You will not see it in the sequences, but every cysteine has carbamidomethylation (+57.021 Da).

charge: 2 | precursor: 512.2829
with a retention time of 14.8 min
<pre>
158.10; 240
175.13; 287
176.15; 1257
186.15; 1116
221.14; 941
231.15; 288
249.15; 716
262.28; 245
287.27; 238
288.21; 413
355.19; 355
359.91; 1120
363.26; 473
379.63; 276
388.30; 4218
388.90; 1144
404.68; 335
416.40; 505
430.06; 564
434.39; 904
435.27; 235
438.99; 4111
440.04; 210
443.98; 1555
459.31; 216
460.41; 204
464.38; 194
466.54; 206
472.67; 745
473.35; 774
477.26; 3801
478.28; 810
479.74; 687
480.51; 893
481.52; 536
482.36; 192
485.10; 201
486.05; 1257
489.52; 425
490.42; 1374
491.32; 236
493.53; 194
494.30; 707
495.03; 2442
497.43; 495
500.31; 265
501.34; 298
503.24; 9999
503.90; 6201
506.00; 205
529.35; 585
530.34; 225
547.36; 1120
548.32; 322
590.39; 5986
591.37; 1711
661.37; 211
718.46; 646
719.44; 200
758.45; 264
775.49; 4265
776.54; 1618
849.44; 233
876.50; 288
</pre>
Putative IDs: {"FTGKINTSR": "99%"}
Mods: none
Chemical formula: C44H74N14O14
Monoisotopic mass: 1022.5509 Da
Mass error: +0.3 ppm
Bond coverage: 8 of 8
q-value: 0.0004
Precursor neutral mass: 1022.551 Da
Fragment annotation:
158.10 y1-NH3
175.13 y1
221.14 a2
231.15 b2-H2O
249.15 b2
262.28 y2
288.21 b3-H2O
359.91 y6 2+
363.26 y3
388.30 y7 2+
434.39 b4
435.27 b4 iso1
438.99 y8 2+
459.31 y4-H2O
477.26 y4
478.28 y4 iso1
503.24 parent-H2O 2+
529.35 b5-H2O
547.36 b5
548.32 b5 iso1
590.39 y5
591.37 y5 iso1
661.37 b6
718.46 y6
719.44 y6 iso1
758.45 y7-NH3
775.49 y7
776.54 y7 iso1
849.44 b8
876.50 y8

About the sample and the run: Recorded for this sample: run type: standard; material: synthetic tryptic peptide pool. Which instrument and fragmentation? Orbitrap Fusion ETD and CID. Fragment masses are of low resolution, good to about 0.5 m/z. No biological sample was used; the peptides were synthesised.